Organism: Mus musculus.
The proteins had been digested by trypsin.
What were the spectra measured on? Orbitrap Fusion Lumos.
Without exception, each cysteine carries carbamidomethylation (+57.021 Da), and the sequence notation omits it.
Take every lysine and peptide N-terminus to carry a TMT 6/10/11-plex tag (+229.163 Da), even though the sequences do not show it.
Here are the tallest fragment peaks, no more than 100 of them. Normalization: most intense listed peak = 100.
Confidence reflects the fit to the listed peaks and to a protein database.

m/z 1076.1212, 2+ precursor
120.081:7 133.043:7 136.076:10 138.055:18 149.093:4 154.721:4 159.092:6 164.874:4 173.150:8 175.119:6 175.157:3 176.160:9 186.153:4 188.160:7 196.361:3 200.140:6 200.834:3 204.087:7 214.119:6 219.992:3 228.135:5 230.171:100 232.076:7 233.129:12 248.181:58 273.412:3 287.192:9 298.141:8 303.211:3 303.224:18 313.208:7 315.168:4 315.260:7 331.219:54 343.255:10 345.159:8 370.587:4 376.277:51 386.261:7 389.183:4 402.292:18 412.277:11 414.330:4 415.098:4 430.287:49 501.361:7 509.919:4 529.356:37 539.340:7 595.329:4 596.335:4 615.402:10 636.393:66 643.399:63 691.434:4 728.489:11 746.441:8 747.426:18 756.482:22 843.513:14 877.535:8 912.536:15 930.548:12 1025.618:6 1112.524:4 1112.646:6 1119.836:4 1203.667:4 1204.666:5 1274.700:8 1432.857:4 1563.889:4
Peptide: TVVNISSLCALQPYK
Reliability: secure
Mods: only the fixed ones; Formula: C91[13C]8H165N21[15N]2O27S; Share of listed intensity explained: 71%; Cleavages seen: 12 of 14; Protein match: Sepiapterin reductase (Spr, Q64105); Location: 152-166; Precursor neutral mass: 2150.228 Da
Fragment matches: 230.171 = whole tag; 636.393 = y3; 643.399 = b4; 331.219 = b1; 376.277 = y1; 430.287 = b2; 529.356 = b3; 756.482 = b5; 303.224 = a1; 402.292 = a2; 747.426 = y4-NH3; 912.536 = b7-H2O; 843.513 = b6; 930.548 = b7; 728.489 = a5; 412.277 = b2-H2O; 615.402 = a4; 136.076 = Imm-Y; 345.159 = int(LCA); 877.535 = y5; 746.441 = y4-H2O; 1274.700 = b10; 539.340 = y2; 501.361 = a3; 133.043 = Imm-C(cam); 232.076 = int(CA); 1025.618 = b8-H2O; 200.140 = int(NI-CO); 214.119 = int(VN); 228.135 = int(NI); 1204.666 = y8-NH3; 389.183 = int(QPY); 315.168 = int(NIS); 1203.667 = b9